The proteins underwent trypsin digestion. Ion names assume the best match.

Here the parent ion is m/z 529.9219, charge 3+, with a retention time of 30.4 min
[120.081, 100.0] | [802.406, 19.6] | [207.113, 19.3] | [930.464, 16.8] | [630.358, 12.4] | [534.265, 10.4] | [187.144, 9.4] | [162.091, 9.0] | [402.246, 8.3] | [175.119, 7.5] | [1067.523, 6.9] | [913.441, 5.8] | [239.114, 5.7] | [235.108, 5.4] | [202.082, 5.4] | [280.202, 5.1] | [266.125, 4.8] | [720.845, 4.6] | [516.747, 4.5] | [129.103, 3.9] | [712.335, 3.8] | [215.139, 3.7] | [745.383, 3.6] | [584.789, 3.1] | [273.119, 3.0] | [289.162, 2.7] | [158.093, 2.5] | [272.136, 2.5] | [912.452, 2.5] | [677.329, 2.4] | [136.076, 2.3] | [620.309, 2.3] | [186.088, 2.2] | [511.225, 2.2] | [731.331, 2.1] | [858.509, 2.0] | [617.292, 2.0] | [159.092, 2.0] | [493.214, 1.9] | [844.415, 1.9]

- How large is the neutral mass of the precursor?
  1586.744 Da [(m/z − 1.00728) × 3].

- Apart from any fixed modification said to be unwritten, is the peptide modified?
  Modifications to report: none.

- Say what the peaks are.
  y1 (175.119), y2 (289.162), y3 (402.246), y5 (630.358), y6 (745.383), y7 (802.406), y8 (930.464), y9 (1067.523), y9 2+ (534.265), y10 2+ (584.789), y11 2+ (620.309), y12 2+ (677.329), y13 2+ (720.845), b2 (235.108), y1-NH3 (158.093), y2-NH3 (272.136), y8-H2O (912.452), y8-NH3 (913.441), y13-NH3 2+ (712.335), a2 (207.113), int. NA (186.088), int. SN (202.082), int. TH (239.114), int. HQ (266.125), int. SNA (273.119), immonium F (120.081)

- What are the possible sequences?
  FSNATHQGDVELNR (very high)

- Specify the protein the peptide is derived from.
  3-hydroxyacyl-CoA dehydrogenase (GCM10007049_11080, A0A918PRJ7, Echinicola pacifica), residues 636 to 649.